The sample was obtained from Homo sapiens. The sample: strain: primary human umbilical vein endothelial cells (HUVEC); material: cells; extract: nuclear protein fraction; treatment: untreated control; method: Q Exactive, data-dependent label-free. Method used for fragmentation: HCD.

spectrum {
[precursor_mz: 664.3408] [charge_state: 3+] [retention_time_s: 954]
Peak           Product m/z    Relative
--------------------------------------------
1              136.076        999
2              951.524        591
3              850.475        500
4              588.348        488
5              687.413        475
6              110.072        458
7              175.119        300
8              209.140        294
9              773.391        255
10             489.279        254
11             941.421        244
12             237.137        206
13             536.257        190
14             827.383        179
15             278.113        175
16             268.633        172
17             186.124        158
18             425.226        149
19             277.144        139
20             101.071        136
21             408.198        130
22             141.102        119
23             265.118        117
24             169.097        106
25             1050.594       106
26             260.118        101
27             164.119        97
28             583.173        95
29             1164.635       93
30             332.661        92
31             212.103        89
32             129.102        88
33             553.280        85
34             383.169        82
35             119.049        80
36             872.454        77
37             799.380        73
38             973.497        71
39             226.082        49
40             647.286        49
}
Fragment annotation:
y4	489.28
y5 +V	588.35
y6 +V	687.41
y7 +Y	850.48
y8 +T	951.52
y9 +V	1050.59
y10 +N	1164.64
b2 +HV	237.14
b4 +GN	408.20
b5 +Q	536.26
b5 2+	268.63
b6 2+ +Q	332.66
b7 +Y	827.38
b8 +N	941.42
b5-NH3 2+	260.12
b6-NH3	647.29
a2	209.14
a7	799.38
int TY	265.12
int YN	278.11
imm Q	101.07
imm H	110.07
imm Y	136.08
Match: HVGNQQYNVTYVVKERG - 99%
Molecular formula: C87H135N27O27 | Error: -0.8 ppm | Source protein: Filamin-B (FLNB, O75369) | Position in protein: 2563-2579 | Neutral mass: 1990.001 Da